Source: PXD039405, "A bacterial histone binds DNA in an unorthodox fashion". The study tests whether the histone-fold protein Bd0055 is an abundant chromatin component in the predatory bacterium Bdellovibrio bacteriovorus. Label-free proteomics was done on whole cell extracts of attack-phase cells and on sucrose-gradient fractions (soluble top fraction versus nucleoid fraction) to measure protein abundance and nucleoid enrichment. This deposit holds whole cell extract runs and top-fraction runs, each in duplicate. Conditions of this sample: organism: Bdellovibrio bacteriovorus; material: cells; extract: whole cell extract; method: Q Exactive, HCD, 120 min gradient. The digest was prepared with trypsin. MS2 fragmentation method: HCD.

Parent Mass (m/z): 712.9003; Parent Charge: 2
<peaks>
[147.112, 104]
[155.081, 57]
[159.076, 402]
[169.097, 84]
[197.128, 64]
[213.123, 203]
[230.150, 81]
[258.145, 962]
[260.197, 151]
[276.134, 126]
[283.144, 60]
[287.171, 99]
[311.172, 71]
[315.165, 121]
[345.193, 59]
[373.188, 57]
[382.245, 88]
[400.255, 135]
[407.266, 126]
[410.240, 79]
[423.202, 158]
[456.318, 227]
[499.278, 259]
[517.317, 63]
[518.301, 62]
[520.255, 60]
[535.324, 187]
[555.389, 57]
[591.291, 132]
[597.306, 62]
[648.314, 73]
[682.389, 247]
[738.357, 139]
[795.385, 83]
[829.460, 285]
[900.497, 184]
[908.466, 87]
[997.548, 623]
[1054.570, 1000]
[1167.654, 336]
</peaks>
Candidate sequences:
- TGVLGPAFFQFLK | 0.99
PTMs: none
Elemental formula: C71H105N15O16
Theoretical neutral mass: 1423.7864 Da
Precursor error: -0.2 ppm
Explained intensity: 78%
Bond coverage: 11 of 12
Taxon: Bdellovibrio bacteriovorus
Precursor neutral mass: 1423.786 Da
Annotated peaks: 147.112 = y1 | 260.197 = y2 | 407.266 = y3 | 535.324 = y4 | 682.389 = y5 | 829.460 = y6 | 900.497 = y7 | 997.548 = y8 | 499.278 = y8 2+ | 1054.570 = y9 | 1167.654 = y10 | 159.076 = b2 | 258.145 = b3 | 518.301 = y4-NH3 | 410.240 = b5-H2O | 230.150 = a3 | 155.081 = int GP | 169.097 = int PA | 276.134 = int FQ | 373.188 = int GPAF | 423.202 = int FFQ | 591.291 = int PAFFQ | 738.357 = int PAFFQF